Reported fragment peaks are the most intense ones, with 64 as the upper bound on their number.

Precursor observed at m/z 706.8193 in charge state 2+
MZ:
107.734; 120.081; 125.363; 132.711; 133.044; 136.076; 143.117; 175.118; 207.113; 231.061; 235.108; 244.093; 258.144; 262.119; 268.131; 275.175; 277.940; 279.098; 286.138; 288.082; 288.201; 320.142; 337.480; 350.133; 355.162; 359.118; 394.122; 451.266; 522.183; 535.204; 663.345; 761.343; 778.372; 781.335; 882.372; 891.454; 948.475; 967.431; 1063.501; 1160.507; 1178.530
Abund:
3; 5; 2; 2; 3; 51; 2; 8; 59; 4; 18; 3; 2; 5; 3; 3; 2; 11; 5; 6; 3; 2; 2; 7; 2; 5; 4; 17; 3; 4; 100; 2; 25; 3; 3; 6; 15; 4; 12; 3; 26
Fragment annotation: 175.118: y_1 +R; 288.201: y_2 +I; 451.266: y_3 +Y; 663.345: y_5 +PD; 778.372: y_6 +D; 891.454: y_7 +I; 948.475: y_8 +G; 1063.501: y_9 +D; 1178.530: y_10 +D; 235.108: b_2 +AY; 350.133: b_3 +D; 522.183: b_5 +DG; 761.343: y_6-NH3; 1160.507: y_10-H2O; 207.113: a_2; 231.061: int DD; 279.098: int YD; 286.138: int DGI; 288.082: int DDG; 394.122: int YDD; 136.076: Y immonium
Peptide candidates:
- AYDDGIDPDYIR - 99%
Modifications: none
Formula: C62H89N15O23
Share of listed intensity explained: 86%
Backbone bonds with an ion: 9 of 11
Protein: Xylulose 5-phosphate/Fructose 6-phosphate phosphoketolase N-terminal domain-containing protein (ASPBRDRAFT_137379, A0A1L9U589)
Protein positions: 790-801
Organism: Aspergillus brasiliensis
Observed mass: 1411.624 Da
Order taken from the database: A1-Y2, P8-D9

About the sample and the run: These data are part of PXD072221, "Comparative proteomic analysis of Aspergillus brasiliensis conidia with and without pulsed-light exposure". Sample species: Aspergillus brasiliensis CBS 101740. The sample: strain: CBS 101740; material: conidia; treatment: untreated control; dose: 0 J/cm2. Proteolysis was carried out with trypsin. Instrument = Q Exactive HF.